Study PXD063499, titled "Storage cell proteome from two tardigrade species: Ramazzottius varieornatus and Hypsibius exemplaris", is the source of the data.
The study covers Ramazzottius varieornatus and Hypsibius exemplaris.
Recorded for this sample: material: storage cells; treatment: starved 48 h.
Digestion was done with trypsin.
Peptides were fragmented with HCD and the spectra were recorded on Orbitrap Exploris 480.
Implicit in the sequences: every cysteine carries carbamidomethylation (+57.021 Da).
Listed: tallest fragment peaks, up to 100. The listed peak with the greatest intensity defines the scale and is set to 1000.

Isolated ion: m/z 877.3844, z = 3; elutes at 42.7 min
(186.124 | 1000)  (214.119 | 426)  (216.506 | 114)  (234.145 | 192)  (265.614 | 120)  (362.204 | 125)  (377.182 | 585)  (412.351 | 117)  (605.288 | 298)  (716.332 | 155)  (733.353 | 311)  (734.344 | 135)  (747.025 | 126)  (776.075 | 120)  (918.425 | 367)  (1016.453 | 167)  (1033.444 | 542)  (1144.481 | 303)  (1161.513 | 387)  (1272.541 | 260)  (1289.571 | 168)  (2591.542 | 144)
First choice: NVYVSENNNSGYQQDGQQNEQSK [90%]
Mods: none | Molecular formula: C106H160N34O45 | Precursor error: +1.4 ppm | Intensity explained: 72% | Cleavages seen: 9 of 22 | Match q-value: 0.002 | Precursor neutral mass: 2629.131 Da | Order not fixed by the main ion series: N1-V2, V4-Y12, Q14-D15, G16-Q17, N19-E20, S22-K23
Assignments: 186.124 is a_2+; 377.182 is b_3+; 214.119 is b_2+; 1161.513 is y_10+; 918.425 is y_8+; 733.353 is y_6+; 1144.481 is y_10-NH3+; 605.288 is y_5+; 1272.541 is y_11-NH3+; 234.145 is y_2+; 1289.571 is y_11+; 362.204 is y_3+